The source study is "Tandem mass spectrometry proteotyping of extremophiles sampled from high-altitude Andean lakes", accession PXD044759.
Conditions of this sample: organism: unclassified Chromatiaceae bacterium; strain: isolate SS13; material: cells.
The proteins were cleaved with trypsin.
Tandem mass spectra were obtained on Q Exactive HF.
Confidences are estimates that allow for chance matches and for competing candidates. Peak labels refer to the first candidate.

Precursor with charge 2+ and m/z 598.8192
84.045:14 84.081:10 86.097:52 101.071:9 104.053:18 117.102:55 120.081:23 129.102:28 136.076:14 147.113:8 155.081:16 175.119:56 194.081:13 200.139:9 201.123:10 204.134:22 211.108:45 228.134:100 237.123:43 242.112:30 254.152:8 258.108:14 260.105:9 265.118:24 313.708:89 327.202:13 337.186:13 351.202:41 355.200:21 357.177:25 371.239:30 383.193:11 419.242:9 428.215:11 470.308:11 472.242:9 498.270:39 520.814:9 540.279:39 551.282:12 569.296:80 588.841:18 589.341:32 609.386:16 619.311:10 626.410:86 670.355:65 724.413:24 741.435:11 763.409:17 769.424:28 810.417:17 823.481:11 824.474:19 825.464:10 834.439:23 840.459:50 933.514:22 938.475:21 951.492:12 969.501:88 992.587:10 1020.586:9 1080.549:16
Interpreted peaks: 147.113 [y1], 204.134 [y2], 351.202 [y3], 498.270 [y4], 670.355 [y6], 769.424 [y7], 840.459 [y8], 969.501 [y9], 228.134 [b2], 357.177 [b3], 428.215 [b4], 129.102 [y1-H2O], 951.492 [y9-H2O], 540.279 [y10-H2O 2+], 211.108 [b2-NH3], 200.139 [a2], 84.045 [imm. E-H2O], 84.081 [imm. K-NH3], 101.071 [imm. Q], 120.081 [imm. F]
Call: VQEAVTAFFGK - very strong, 99%
PTMs: none
Elemental formula: C56H85N13O16
Mass error: +0.1 ppm
Explained intensity: 39%
Backbone bonds with an ion: 8 of 10
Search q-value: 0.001